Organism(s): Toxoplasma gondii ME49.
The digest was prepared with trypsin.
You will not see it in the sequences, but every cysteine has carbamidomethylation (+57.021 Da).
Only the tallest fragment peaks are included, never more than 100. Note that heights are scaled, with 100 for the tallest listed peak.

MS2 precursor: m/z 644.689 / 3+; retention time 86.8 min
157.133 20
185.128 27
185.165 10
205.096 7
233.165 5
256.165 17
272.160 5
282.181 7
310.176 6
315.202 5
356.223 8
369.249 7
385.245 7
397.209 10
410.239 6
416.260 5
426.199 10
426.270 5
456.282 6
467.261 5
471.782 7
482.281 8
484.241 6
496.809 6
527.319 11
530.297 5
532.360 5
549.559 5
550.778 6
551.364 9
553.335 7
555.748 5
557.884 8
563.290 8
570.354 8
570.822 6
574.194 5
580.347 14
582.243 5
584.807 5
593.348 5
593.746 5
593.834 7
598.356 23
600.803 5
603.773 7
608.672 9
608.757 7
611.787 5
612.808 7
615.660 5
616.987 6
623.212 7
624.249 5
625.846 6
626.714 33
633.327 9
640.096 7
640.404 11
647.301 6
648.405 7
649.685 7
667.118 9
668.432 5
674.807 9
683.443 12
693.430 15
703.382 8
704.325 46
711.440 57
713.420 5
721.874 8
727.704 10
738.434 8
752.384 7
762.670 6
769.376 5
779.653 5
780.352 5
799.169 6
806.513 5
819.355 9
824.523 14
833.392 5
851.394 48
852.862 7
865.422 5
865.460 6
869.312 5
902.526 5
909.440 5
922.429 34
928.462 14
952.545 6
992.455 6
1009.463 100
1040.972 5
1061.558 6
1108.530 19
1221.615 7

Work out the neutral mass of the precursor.
The value is 1931.045 Da, the product of (m/z − 1.00728) and 3.

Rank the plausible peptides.
1. IAALATGLLVSAFGYSSYK [99%]

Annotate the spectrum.
310.18 is y2, 397.21 is y3, 484.24 is y4, 647.30 is y5, 704.33 is y6, 851.39 is y7, 426.20 is y7²⁺, 922.43 is y8, 1009.46 is y9, 1108.53 is y10, 1221.62 is y11, 185.13 is b2, 256.17 is b3, 369.25 is b4, 598.36 is b7, 711.44 is b8, 824.52 is b9, 865.46 is y17-H2O²⁺, 580.35 is b7-H2O, 693.43 is b8-H2O, 806.51 is b9-H2O, 157.13 is a2, 683.44 is a8, 205.10 is FG internal, 272.16 is TGL internal, 385.25 is TGLL internal

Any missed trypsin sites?
There are none.